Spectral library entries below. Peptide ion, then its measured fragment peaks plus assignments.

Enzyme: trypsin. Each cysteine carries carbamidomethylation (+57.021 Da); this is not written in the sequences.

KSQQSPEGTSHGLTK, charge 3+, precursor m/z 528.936
110.074	70	H immonium
129.105	140	y1-H2O
171.070	70	?
181.062	105	?
198.093	70	internal SQ-H2O
216.099	343	internal SQ
227.098	105	?
230.161	70	y2-H2O
248.161	70	y2
275.201	70	?
308.169	70	?
367.214	105	?
418.275	103	y4
476.691	105	?
542.254	140	b5-NH3
555.334	173	y5
559.297	176	b5
621.328	243	y12++
642.378	140	y6
676.332	105	y13-H2O++
729.361	83	?
779.321	70	?
785.361	70	b7
786.410	105	?
800.429	274	y8
838.385	70	?
854.423	70	?
860.408	138	?
928.507	70	?
929.493	140	y9
949.407	70	?
1009.456	70	?
1026.509	209	y10
1136.649	105	?
1154.607	138	?
1337.669	105	b13
1352.693	112	y13-NH3
1369.706	346	y13
1566.813	140	?
1584.818	999	p
Chance of being right: 0.99